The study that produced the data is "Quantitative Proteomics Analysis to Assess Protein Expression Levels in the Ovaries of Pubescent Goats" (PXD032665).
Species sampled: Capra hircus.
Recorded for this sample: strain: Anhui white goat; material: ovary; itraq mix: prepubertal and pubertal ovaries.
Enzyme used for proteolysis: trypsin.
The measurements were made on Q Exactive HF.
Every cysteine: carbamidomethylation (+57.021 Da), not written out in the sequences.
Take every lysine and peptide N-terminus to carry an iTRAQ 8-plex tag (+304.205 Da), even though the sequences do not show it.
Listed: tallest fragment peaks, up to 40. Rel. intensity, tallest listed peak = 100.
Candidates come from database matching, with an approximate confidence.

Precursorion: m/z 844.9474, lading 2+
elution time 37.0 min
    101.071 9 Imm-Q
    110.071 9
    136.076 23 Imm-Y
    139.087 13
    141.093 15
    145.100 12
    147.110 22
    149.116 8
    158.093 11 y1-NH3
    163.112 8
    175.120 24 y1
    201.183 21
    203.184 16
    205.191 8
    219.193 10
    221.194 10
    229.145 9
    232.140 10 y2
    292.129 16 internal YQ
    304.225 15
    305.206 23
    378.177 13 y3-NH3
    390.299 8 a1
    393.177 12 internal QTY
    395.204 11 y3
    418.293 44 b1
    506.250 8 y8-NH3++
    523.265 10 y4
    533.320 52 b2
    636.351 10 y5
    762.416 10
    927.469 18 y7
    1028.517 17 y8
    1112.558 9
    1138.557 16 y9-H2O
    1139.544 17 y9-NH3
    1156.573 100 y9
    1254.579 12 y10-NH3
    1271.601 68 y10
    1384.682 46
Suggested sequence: IN[Deamidated]QTYQLQYGR
Conf.: 99%
Chemical formula: C68[13C]7H117N20[15N]O23
Theoretical neutral mass: 1687.8836 Da
Precursor mass error: -2.0 ppm
Bond coverage: 9 of 10
Order not fixed by the main ion series: Y5-Q6